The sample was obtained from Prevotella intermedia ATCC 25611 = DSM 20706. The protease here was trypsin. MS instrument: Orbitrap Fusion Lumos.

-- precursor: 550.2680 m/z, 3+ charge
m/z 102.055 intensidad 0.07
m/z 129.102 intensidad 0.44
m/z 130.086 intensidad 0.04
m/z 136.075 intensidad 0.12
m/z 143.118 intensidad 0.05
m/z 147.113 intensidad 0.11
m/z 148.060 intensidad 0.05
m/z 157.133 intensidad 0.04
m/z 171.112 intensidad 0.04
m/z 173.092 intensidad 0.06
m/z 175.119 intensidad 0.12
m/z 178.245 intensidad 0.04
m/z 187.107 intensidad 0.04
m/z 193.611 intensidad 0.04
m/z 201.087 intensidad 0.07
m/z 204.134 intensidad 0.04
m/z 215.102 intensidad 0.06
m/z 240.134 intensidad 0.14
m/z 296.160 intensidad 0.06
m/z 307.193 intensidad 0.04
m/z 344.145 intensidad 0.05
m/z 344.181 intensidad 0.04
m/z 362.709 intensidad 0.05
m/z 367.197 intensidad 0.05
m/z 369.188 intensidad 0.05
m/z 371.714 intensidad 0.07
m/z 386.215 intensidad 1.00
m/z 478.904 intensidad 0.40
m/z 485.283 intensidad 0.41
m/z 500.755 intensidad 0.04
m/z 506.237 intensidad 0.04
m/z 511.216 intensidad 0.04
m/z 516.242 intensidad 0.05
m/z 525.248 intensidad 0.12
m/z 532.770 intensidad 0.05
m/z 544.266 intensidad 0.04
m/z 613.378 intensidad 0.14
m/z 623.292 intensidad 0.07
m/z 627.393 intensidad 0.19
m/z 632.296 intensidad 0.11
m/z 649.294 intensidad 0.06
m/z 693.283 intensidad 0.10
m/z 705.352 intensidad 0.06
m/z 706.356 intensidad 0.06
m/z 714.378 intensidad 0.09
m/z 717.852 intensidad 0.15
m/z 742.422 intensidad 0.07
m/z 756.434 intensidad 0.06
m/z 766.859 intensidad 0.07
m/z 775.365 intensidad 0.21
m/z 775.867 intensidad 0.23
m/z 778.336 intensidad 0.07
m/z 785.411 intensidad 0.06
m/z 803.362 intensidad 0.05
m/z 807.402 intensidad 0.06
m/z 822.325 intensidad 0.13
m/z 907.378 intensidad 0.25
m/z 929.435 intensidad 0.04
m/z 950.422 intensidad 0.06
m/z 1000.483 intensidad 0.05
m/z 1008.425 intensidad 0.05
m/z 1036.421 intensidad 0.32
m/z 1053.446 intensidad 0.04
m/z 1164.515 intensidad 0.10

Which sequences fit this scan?
1. VDYRDEEEKVPNR [very high]

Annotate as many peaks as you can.
175.119 [y1], 386.215 [y3], 193.611 [y3++], 485.283 [y4], 613.378 [y5], 307.193 [y5++], 742.422 [y6], 371.714 [y6++], 500.755 [y8++], 717.852 [y11++], 478.904 [y11+++], 775.365 [y12++], 215.102 [b2], 649.294 [b5], 778.336 [b6], 907.378 [b7], 1036.421 [b8], 1164.515 [b9], 632.296 [b10++], 369.188 [y3-NH3], 362.709 [y6-H2O++], 766.859 [y12-NH3++], 623.292 [b10-H2O++], 187.107 [a2], 1008.425 [a8], 544.266 [p-H2O+++], 102.055 [imm(E)], 136.075 [imm(Y)], 775.867 [y12++ isotope]